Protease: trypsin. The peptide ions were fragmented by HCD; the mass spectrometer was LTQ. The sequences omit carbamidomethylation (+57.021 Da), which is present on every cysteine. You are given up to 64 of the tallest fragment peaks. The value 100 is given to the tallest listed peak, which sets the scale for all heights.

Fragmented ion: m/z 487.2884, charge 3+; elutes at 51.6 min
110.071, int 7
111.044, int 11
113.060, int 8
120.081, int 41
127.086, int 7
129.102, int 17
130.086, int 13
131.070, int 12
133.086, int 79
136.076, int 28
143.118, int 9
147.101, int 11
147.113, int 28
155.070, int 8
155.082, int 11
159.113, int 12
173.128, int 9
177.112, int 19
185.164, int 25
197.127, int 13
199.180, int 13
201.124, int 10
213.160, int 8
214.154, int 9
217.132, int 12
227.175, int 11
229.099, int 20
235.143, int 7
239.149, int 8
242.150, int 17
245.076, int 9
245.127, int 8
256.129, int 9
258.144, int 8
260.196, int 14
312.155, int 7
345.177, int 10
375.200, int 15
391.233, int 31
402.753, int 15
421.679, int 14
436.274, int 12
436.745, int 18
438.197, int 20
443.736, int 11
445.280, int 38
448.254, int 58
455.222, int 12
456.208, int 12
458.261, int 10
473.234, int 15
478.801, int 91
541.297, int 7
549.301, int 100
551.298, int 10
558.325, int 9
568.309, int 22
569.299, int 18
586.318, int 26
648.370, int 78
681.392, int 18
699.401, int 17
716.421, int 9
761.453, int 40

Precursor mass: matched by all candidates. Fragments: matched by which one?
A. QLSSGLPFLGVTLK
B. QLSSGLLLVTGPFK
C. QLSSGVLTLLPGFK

Final answer: B, QLSSGLLLVTGPFK. Totals of matched b and y ions: 5 for A, 10 for B and 4 for C.

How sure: very high, 99%
Explained peaks:
ion	m/z
y1	147.113
y3	391.233
y4	448.254
y5	549.301
y6	648.370
y7	761.453
b2	242.150
b5	473.234
b6	586.318
b7	699.401
y1-H2O	129.102
y1-NH3	130.086
b3-NH3	312.155
b5-H2O	455.222
b5-NH3	456.208
b6-H2O	568.309
b7-H2O	681.392
a2	214.154
a6	558.325
GP-CO internal	127.086
GP internal	155.082
LS-CO internal	173.128
LV-CO internal	185.164
LL-CO internal	199.180
LS internal	201.124
LV internal	213.160
PF-CO internal	217.132
LL internal	227.175
PF internal	245.127
TGP internal	256.129
SGL internal	258.144
LSSG internal	345.177
imm(F)	120.081